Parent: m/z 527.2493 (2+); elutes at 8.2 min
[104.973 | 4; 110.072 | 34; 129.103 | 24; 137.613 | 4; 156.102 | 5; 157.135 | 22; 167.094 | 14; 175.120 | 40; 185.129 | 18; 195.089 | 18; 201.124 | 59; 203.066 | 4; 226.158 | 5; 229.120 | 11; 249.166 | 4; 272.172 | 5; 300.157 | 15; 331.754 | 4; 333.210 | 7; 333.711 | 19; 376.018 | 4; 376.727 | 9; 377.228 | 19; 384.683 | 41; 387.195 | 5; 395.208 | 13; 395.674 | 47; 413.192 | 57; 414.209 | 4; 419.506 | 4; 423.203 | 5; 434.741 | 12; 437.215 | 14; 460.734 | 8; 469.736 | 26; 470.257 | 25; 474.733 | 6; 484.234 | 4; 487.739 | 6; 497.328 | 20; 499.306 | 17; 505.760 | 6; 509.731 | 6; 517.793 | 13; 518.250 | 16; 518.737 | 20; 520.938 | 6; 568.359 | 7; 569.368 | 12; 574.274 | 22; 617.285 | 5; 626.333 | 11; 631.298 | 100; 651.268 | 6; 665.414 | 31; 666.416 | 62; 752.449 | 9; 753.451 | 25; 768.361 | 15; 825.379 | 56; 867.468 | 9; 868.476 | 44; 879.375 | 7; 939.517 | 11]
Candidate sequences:
  DIGHGHFDR	99%
Precursor error: +5.0 ppm | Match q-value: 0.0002 | Protein: histidine kinase (C3Y92_16165, A0A4P6HN81) | Position in protein: 209-217 | Precursor neutral mass: 1052.484 Da | Order not shown by the fragments: F7-D8
Assignments:
[104.973 | 4 (?); 110.072 | 34 (immonium H); 129.103 | 24 (?); 137.613 | 4 (?); 156.102 | 5 (?); 157.135 | 22 (?); 167.094 | 14 (GH-CO internal); 175.120 | 40 (y1); 185.129 | 18 (?); 195.089 | 18 (GH internal); 201.124 | 59 (a2); 203.066 | 4 (?); 226.158 | 5 (?); 229.120 | 11 (b2); 249.166 | 4 (?); 272.172 | 5 (?); 300.157 | 15 (?); 331.754 | 4 (?); 333.210 | 7 (?); 333.711 | 19 (?); 376.018 | 4 (?); 376.727 | 9 (?); 377.228 | 19 (?); 384.683 | 41 (y6++); 387.195 | 5 (?); 395.208 | 13 (a4); 395.674 | 47 (?); 413.192 | 57 (y7++); 414.209 | 4 (?); 419.506 | 4 (?); 423.203 | 5 (b4); 434.741 | 12 (?); 437.215 | 14 (y3); 460.734 | 8 (y8-H2O++); 469.736 | 26 (y8++); 470.257 | 25 (?); 474.733 | 6 (?); 484.234 | 4 (?); 487.739 | 6 (?); 497.328 | 20 (?); 499.306 | 17 (?); 505.760 | 6 (?); 509.731 | 6 (?); 517.793 | 13 (?); 518.250 | 16 (precursor-H2O++); 518.737 | 20 (precursor-NH3++); 520.938 | 6 (?); 568.359 | 7 (?); 569.368 | 12 (?); 574.274 | 22 (y4); 617.285 | 5 (b6); 626.333 | 11 (?); 631.298 | 100 (y5); 651.268 | 6 (?); 665.414 | 31 (?); 666.416 | 62 (?); 752.449 | 9 (?); 753.451 | 25 (?); 768.361 | 15 (y6); 825.379 | 56 (y7); 867.468 | 9 (?); 868.476 | 44 (?); 879.375 | 7 (b8); 939.517 | 11 (?)]

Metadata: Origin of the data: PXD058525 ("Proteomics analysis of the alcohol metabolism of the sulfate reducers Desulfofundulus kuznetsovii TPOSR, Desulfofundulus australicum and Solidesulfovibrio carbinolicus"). Sample conditions: material: cells; genotype: wild type; treatment: electron donor: ethanol; dose: 20 mM; medium: sulfate basal medium with cobalt and vitamin B12; time: mid-exponential phase. Enzyme: trypsin. Setup: Orbitrap Exploris 480, HCD.